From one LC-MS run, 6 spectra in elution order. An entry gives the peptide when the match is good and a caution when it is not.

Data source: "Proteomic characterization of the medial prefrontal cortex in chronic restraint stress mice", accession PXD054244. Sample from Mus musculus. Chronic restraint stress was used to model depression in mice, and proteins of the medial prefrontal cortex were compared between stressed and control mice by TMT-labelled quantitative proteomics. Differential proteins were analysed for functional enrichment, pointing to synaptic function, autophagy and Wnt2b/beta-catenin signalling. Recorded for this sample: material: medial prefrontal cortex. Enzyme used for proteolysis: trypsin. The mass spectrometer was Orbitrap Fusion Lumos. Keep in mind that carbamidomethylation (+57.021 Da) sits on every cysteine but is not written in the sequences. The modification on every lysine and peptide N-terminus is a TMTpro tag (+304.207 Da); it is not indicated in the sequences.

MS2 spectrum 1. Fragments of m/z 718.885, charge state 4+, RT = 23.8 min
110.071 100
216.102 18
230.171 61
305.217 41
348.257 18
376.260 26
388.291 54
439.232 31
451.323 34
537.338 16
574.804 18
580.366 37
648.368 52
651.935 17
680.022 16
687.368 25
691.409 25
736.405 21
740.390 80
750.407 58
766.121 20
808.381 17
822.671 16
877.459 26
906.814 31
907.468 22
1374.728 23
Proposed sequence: ASGQCVCKPGATGLHCEK
Match probability: 99%
Calculated mass: 2871.4975 Da | Bond coverage: 8 of 17 | Residues the ladder does not order: A1-Q4, C5-V6, C7-K8, P9-A11, T12-L14
Fragment ions:
y1 +K: 451.323
y2 +E: 580.366
y3 +C: 740.390
y4 +H: 877.459
y4 2+: 439.232
y7 2+ +TGL: 574.804
y10 2+ +PGA: 687.368
b4: 648.368
b6 +CV: 907.468
b8 2+ +CK: 750.407
a1: 348.257
immonium H: 110.071
whole tag: 305.217

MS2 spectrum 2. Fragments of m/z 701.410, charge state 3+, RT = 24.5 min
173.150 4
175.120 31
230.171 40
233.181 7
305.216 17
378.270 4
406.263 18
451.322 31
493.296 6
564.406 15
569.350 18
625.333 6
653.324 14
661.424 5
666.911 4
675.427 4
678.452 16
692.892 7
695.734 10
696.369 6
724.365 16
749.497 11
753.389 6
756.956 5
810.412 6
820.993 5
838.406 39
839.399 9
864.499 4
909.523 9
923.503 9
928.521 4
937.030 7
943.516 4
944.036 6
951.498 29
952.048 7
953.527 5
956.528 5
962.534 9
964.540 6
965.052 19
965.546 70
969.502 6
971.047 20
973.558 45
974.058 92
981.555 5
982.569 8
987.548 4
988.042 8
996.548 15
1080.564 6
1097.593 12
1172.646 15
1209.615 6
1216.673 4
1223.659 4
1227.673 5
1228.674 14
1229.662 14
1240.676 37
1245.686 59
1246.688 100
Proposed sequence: KREDLVYQSTVR
Match probability: 90%
Calculated mass: 2101.2141 Da | Bond coverage: 8 of 11 | Residues the ladder does not order: K1-R2, L5-V6, T10-V11
Fragment ions:
y1 +R: 175.120
y6: 753.389
y8 +LV: 965.546
y9 +D: 1080.564
y10 +E: 1209.615
b4 2+: 569.350
b6 2+ +LV: 675.427
b7 2+ +Y: 756.956
b8 2+ +Q: 820.993
b9 2+ +S: 864.499
b6-NH3 2+: 666.911
precursor-NH3 3+: 695.734
whole tag: 305.216
Likely interfering peptide: TSCANLK, charge 2, m/z 701.41; its peaks: y1 451.322, b2 493.296, y2 564.406, b3 653.324, y3 678.452, b4 724.365, b5 838.406, y5 909.523, b6 951.498, y6 996.548

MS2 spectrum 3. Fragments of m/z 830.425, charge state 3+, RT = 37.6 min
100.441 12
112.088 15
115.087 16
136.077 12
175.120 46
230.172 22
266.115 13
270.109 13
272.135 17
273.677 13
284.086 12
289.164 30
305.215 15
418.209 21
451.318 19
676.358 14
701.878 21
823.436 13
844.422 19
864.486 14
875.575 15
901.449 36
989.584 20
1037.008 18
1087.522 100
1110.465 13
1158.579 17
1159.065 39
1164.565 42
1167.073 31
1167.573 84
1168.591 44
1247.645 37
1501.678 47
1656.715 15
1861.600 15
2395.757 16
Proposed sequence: LQQASRPAMDWGPSLEENR
Match probability: 90%
Calculated mass: 2488.2453 Da | Bond coverage: 7 of 18 | Residues the ladder does not order: L1-R6, P7-D10, P13-E16
Fragment ions:
y1 +R: 175.120
y2 +N: 289.164
y3 +E: 418.209
y7: 844.422
y8 +G: 901.449
y9 +W: 1087.522
y13: 1501.678
b10 2+: 701.878
b12 2+ +WG: 823.436
y2-NH3: 272.135
immonium R-NH3: 112.088
whole tag: 305.215

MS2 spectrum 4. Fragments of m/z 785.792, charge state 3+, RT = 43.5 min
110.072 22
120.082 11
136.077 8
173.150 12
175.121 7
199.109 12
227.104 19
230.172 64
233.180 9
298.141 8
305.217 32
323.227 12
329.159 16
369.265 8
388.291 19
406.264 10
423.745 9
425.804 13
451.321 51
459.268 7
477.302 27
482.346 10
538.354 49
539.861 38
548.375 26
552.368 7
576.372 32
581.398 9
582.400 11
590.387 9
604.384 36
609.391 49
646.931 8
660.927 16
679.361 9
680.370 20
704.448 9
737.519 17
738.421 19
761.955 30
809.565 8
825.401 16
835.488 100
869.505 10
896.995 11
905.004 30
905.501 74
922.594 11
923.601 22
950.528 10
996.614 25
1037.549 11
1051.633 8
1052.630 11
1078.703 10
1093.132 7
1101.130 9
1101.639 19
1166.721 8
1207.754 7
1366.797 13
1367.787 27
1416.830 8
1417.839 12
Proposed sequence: LKVEELALQSM(+15.99)INSR
Match probability: 80%
Runners-up: KLVEELALQSM(+15.99)INSR [10%]
Fragment ions for the first candidate:
y1 +R: 175.121
b2 2+ +LK: 425.804
b4 +VE: 1078.703
b4 2+: 539.861
b5 +E: 1207.754
b5 2+: 604.384
b6 2+ +L: 660.927
whole tag: 305.217

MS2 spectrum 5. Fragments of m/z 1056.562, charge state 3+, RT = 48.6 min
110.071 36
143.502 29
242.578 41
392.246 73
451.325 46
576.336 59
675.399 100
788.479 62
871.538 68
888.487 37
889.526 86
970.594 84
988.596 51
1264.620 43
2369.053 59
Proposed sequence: SPSVLTVPGLTETAVFSCEAHNDK
Match probability: 90%
Calculated mass: 3166.6466 Da | Bond coverage: 8 of 23 | Residues the ladder does not order: P2-S3, P8-E19, A20-D23
Fragment ions:
y1 +K: 451.325
y5: 888.487
b1 +S: 392.246
b3 +PS: 576.336
b4 +V: 675.399
b5 +L: 788.479
b6 +T: 889.526
b7 +V: 988.596
b6-H2O: 871.538
b7-H2O: 970.594
immonium H: 110.071

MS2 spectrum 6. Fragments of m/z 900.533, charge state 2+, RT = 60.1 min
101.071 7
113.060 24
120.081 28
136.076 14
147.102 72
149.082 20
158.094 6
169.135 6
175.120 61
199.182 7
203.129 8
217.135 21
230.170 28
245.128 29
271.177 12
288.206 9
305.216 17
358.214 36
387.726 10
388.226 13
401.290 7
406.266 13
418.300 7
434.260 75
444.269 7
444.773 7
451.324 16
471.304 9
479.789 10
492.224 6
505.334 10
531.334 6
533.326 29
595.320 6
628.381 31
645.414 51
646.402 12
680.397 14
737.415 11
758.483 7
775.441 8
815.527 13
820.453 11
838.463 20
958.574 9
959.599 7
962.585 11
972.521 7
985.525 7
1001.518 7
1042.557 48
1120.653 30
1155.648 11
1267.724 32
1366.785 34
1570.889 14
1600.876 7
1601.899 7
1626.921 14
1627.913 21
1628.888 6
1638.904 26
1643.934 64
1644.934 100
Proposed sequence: EVFGTFGIPFLLR
Match probability: 90%
Calculated mass: 1799.0306 Da | Bond coverage: 11 of 12 | Residues the ladder does not order: P9-F10
Fragment ions:
y1 +R: 175.120
y2 +L: 288.206
y3 +L: 401.290
y5 +PF: 645.414
y6 +I: 758.483
y7 +G: 815.527
y8 +F: 962.585
y10 +GT: 1120.653
y11 +F: 1267.724
y12 +V: 1366.785
b1 +E: 434.260
b2 +V: 533.326
b3 +F: 680.397
b4 +G: 737.415
b5 +T: 838.463
b6 +F: 985.525
b7 +G: 1042.557
b8 +I: 1155.648
y1-NH3: 158.094
y2-NH3: 271.177
y4-NH3: 531.334
y5-NH3: 628.381
b5-H2O: 820.453
a1: 406.266
a2: 505.334
int. PF-CO: 217.135
int. PF: 245.128
int. IPF: 358.214
immonium F: 120.081
whole tag: 305.216